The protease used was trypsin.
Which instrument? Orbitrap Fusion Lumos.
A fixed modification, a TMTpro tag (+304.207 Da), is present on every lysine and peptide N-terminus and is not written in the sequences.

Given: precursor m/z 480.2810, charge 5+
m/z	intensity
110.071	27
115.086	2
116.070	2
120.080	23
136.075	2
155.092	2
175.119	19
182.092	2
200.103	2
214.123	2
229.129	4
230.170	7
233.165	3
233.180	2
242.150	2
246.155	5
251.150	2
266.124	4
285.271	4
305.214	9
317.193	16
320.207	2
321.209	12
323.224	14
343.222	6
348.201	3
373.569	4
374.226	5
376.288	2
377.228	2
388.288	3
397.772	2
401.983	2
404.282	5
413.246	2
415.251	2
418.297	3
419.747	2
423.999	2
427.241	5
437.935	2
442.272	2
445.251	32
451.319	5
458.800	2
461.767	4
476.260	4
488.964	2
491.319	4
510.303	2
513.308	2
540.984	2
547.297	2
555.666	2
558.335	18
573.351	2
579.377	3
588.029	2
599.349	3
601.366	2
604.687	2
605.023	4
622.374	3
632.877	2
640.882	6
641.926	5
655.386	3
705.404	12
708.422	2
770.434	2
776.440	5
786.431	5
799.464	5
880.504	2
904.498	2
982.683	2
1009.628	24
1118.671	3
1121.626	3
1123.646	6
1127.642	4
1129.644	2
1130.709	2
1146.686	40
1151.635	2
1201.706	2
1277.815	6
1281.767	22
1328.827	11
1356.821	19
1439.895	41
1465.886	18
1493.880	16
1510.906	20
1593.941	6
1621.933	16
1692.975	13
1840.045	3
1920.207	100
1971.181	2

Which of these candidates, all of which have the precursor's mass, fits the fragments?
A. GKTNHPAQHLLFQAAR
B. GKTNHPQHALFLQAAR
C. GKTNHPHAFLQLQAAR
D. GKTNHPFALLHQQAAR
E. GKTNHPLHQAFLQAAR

GKTNHPLHQAFLQAAR (E). Per candidate, the matched b and y ions number 11 for A, 13 for B, 12 for C, 9 for D and 18 for E.

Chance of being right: 0.99
Matched peaks:
H immonium 110.071
F immonium 120.080
y1 175.119
y2-NH3 229.129
y2 246.155
cleaved tag 305.214
y3 317.193
int. HPL 348.201
b2++ 397.772
b6+++ 415.251
y4-H2O 427.241
y4 445.251
int. PLHQ 476.260
int. PLHQA 547.297
y5 558.335
b6++ 622.374
y6 705.404
y7 776.440
y8 904.498
b4 1009.628
b5 1146.686
a7 1328.827
b7 1356.821
a8 1465.886
b8 1493.880
a9 1593.941
b9 1621.933
b10 1692.975
b11 1840.045